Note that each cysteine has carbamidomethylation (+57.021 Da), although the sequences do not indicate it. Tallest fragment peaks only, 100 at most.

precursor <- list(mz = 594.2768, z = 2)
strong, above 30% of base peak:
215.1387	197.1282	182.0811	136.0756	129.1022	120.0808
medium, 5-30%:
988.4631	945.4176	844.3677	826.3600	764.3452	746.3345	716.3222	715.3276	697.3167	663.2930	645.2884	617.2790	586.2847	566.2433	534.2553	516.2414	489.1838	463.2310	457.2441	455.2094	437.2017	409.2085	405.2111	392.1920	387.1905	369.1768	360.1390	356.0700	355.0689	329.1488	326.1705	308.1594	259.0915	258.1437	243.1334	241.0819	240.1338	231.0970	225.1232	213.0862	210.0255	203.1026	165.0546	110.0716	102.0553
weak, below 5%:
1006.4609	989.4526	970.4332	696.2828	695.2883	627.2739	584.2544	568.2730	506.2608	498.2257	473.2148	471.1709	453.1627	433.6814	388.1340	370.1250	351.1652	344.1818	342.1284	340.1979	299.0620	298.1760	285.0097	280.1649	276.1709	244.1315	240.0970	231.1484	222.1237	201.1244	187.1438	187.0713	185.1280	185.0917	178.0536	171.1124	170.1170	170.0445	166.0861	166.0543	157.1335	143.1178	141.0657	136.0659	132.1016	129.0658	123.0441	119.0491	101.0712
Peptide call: ELTEEEKFY - confident
Elemental formula: C54H78N10O20 | Share of listed intensity explained: 61% | Bond coverage: 7 of 8 | Protein match: Cytoplasmic dynein 1 heavy chain 1 (DYNC1H1, Q14204) | Protein's organism: Homo sapiens | Precursor neutral mass: 1186.539 Da | Order not shown by the fragments: E1-L2
Peak annotations:
m/z 182.0811: y1
m/z 329.1488: y2
m/z 457.2441: y3
m/z 586.2847: y4
m/z 715.3276: y5
m/z 844.3677: y6
m/z 945.4176: y7
m/z 243.1334: b2
m/z 344.1818: b3
m/z 1006.4609: b8
m/z 568.2730: y4-H2O
m/z 697.3167: y5-H2O
m/z 826.3600: y6-H2O
m/z 225.1232: b2-H2O
m/z 326.1705: b3-H2O
m/z 455.2094: b4-H2O
m/z 584.2544: b5-H2O
m/z 988.4631: b8-H2O
m/z 989.4526: b8-NH3
m/z 102.0553: a1
m/z 215.1387: a2
m/z 203.1026: int TE-CO
m/z 213.0862: int TE-H2O
m/z 231.0970: int TE
m/z 240.1338: int EK-H2O
m/z 241.0819: int EE-H2O
m/z 258.1437: int EK
m/z 259.0915: int EE
m/z 276.1709: int KF
m/z 342.1284: int TEE-H2O
m/z 360.1390: int TEE
m/z 370.1250: int EEE-H2O
m/z 388.1340: int EEE
m/z 405.2111: int EKF
m/z 489.1838: int TEEE
m/z 534.2553: int EEKF
m/z 120.0808: imm. F
m/z 136.0756: imm. Y

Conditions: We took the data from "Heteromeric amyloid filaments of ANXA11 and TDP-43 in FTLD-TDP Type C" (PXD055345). Sample: Homo sapiens. The sample: material: prefrontal cortex, sarkosyl-insoluble filament extract; clinical group: FTLD-TDP type C; extract: sarkosyl-insoluble, chymotrypsin digest; fraction: 1. The sample was digested using chymotrypsin. MS instrument: Q Exactive Plus | fragmentation: HCD.